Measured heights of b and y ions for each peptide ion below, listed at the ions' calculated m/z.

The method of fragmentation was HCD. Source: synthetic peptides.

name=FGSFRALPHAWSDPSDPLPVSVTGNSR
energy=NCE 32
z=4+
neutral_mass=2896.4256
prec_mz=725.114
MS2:
(175.119 | 200) = y1
(205.097 | 41) = b2
(433.215 | 218) = y4
(458.746 | 561) = y9^2+
(507.269 | 71) = b9^2+
(534.263 | 374) = y5
(542.788 | 137) = b10^2+
(623.629 | 55) = b17^3+
(633.331 | 205) = y6
(635.828 | 117) = b11^2+
(679.344 | 112) = b12^2+
(713.370 | 120) = y14^2+
(720.363 | 983) = y7
(736.857 | 584) = b13^2+
(768.385 | 115) = y22^3+
(779.420 | 243) = b7
(819.432 | 300) = y8
(820.419 | 209) = y23^3+
(828.900 | 85) = b15^2+
(841.420 | 82) = b24^3+
(876.473 | 102) = b8
(886.413 | 999) = b16^2+
(898.453 | 144) = y25^3+
(916.485 | 979) = y9
(934.939 | 191) = b17^2+
(991.481 | 189) = b18^2+
(1013.532 | 137) = b9
(1472.707 | 81) = b13

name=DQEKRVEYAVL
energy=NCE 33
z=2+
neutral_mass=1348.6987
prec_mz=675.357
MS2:
(132.102 | 316) = y1
(231.170 | 632) = y2
(244.093 | 795) = b2
(302.207 | 16) = y3
(329.169 | 51) = b5^2+
(373.135 | 164) = b3
(378.704 | 63) = b6^2+
(443.225 | 341) = b7^2+
(501.230 | 7) = b4
(524.757 | 353) = b8^2+
(553.814 | 7) = y9^2+
(560.275 | 999) = b9^2+
(594.313 | 10) = y5
(609.809 | 257) = b10^2+
(617.843 | 21) = y10^2+
(657.331 | 129) = b5
(756.400 | 105) = b6
(849.483 | 86) = y7
(885.442 | 340) = b7
(977.578 | 106) = y8
(1048.506 | 180) = b8
(1106.620 | 116) = y9
(1119.543 | 680) = b9
(1218.611 | 52) = b10

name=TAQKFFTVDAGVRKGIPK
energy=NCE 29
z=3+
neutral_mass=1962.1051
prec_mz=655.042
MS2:
(147.113 | 165) = y1
(173.092 | 240) = b2
(244.166 | 934) = y2
(301.151 | 157) = b3
(357.250 | 21) = y3
(414.271 | 28) = y4
(429.246 | 76) = b4
(463.301 | 653) = y9^2+
(519.766 | 30) = b9^2+
(520.814 | 67) = y10^2+
(542.366 | 24) = y5
(570.348 | 99) = y11^2+
(576.314 | 178) = b5
(620.872 | 208) = y12^2+
(694.406 | 555) = y13^2+
(698.467 | 33) = y6
(723.382 | 63) = b6
(767.941 | 999) = y14^2+
(775.428 | 38) = b14^2+
(803.939 | 100) = b15^2+
(824.430 | 46) = b7
(831.988 | 611) = y15^2+
(854.557 | 76) = y8
(860.481 | 504) = b16^2+
(896.017 | 208) = y16^2+
(923.499 | 21) = b8
(925.594 | 113) = y9
(1038.526 | 106) = b9
(1040.621 | 111) = y10
(1139.690 | 27) = y11
(1240.737 | 46) = y12
(1387.806 | 29) = y13

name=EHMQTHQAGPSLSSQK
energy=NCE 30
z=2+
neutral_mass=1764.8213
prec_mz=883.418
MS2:
(147.113 | 106) = y1
(267.109 | 776) = b2
(275.171 | 172) = y2
(362.203 | 442) = y3
(398.149 | 594) = b3
(449.235 | 517) = y4
(526.208 | 379) = b4
(562.320 | 111) = y5
(627.255 | 294) = b5
(746.404 | 381) = y7
(750.367 | 825) = y14^2+
(764.314 | 397) = b6
(803.426 | 999) = y8
(810.365 | 123) = b15^2+
(818.897 | 469) = y15^2+
(892.373 | 368) = b7
(963.410 | 331) = b8
(1002.521 | 397) = y10
(1020.432 | 161) = b9
(1139.580 | 549) = y11
(1240.628 | 456) = y12
(1368.687 | 310) = y13

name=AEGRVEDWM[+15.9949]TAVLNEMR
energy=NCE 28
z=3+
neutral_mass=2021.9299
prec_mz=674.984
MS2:
(175.119 | 276) = y1
(201.087 | 112) = b2
(306.159 | 145) = y2
(435.202 | 29) = y3
(472.217 | 124) = b8^2+
(513.278 | 33) = b5
(540.762 | 42) = y9^2+
(545.735 | 230) = b9^2+
(549.245 | 452) = y4
(596.259 | 206) = b10^2+
(631.777 | 102) = b11^2+
(642.321 | 150) = b6
(662.329 | 934) = y5
(757.348 | 336) = b7
(761.397 | 999) = y6
(832.435 | 389) = y7
(911.932 | 83) = y15^2+
(933.482 | 619) = y8
(943.427 | 333) = b8
(1090.462 | 84) = b9
(1262.547 | 74) = b11

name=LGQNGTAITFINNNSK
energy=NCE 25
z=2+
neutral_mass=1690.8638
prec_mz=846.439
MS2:
(147.113 | 87) = y1
(234.145 | 77) = y2
(299.171 | 88) = b3
(413.214 | 97) = b4
(576.274 | 443) = y5
(642.321 | 70) = b7
(689.358 | 344) = y6
(755.405 | 197) = b8
(761.386 | 80) = y14^2+
(836.426 | 353) = y7
(937.474 | 999) = y8
(1050.558 | 547) = y9
(1121.595 | 554) = y10
(1222.643 | 76) = y11
(1279.664 | 299) = y12
(1393.707 | 208) = y13

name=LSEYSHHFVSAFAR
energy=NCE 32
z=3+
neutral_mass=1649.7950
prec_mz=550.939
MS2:
(175.119 | 94) = y1
(201.123 | 173) = b2
(246.156 | 28) = y2
(330.166 | 20) = b3
(393.224 | 50) = y3
(427.693 | 32) = b7^2+
(464.262 | 62) = y4
(467.748 | 199) = y8^2+
(501.227 | 35) = b8^2+
(536.278 | 244) = y9^2+
(550.762 | 13) = b9^2+
(551.294 | 470) = y5
(579.794 | 183) = y10^2+
(594.278 | 7) = b10^2+
(650.362 | 261) = y6
(661.325 | 333) = y11^2+
(725.847 | 331) = y12^2+
(769.363 | 999) = y13^2+
(797.430 | 392) = y7
(854.379 | 32) = b7
(934.489 | 334) = y8
(1001.448 | 5) = b8
(1071.548 | 36) = y9
(1158.580 | 27) = y10
(1321.644 | 6) = y11

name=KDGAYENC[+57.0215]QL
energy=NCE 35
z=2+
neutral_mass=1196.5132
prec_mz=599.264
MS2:
(132.102 | 599) = y1
(244.129 | 662) = b2
(260.160 | 319) = y2
(268.129 | 7) = b5^2+
(301.151 | 165) = b3
(332.650 | 216) = b6^2+
(372.188 | 672) = b4
(389.672 | 499) = b7^2+
(420.191 | 181) = y3
(469.687 | 390) = b8^2+
(533.717 | 6) = b9^2+
(534.234 | 40) = y4
(535.251 | 999) = b5
(664.294 | 774) = b6
(778.337 | 627) = b7
(826.340 | 9) = y6
(938.367 | 214) = b8
(1066.426 | 84) = b9

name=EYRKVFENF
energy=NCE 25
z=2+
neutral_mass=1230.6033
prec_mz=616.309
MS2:
(166.086 | 264) = y1
(280.129 | 656) = y2
(293.113 | 46) = b2
(409.172 | 154) = y3
(412.227 | 37) = b6^2+
(449.214 | 90) = b3
(470.256 | 46) = y7^2+
(476.748 | 415) = b7^2+
(533.769 | 886) = b8^2+
(551.788 | 998) = y8^2+
(556.240 | 211) = y4
(577.309 | 150) = b4
(676.378 | 592) = b5
(783.404 | 107) = y6
(823.446 | 559) = b6
(939.505 | 82) = y7
(952.489 | 999) = b7
(1066.532 | 100) = b8

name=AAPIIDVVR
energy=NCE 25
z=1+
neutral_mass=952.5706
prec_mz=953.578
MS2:
(175.119 | 487) = y1
(353.218 | 92) = b4
(373.256 | 999) = y3
(466.302 | 123) = b5
(488.283 | 93) = y4
(680.398 | 295) = b7
(779.466 | 193) = b8
(811.504 | 150) = y7